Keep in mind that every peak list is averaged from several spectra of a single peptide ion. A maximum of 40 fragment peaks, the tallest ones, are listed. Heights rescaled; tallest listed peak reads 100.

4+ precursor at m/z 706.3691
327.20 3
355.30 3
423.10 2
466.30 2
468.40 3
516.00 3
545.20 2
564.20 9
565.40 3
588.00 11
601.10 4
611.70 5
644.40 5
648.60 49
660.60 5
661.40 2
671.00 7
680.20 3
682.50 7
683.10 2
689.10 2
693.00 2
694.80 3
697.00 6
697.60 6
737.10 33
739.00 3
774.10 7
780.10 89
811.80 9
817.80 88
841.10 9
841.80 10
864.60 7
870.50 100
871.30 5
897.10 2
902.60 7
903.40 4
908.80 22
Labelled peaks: 466.30: y9^2 | 564.20: y16^3 | 588.00: y17^3 | 682.50: y13^2 | 737.10: y21^3 | 739.00: y14^2 | 780.10: y22^3 | 811.80: b15^2 or y23-H2O^3 | 817.80: y23^3 | 841.10: y24^3 | 870.50: y25^3 | 908.80: y26^3
Ranking:
1. VDSALETQFAAGRLYAVVSSRPGQSGR (very strong, 99%)
Theoretical neutral mass: 2821.4471 Da | Matched intensity: 70%

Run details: The material is from Schizosaccharomyces pombe. Fragmentation type: CID. Expect fragment mass errors of up to 0.5 m/z.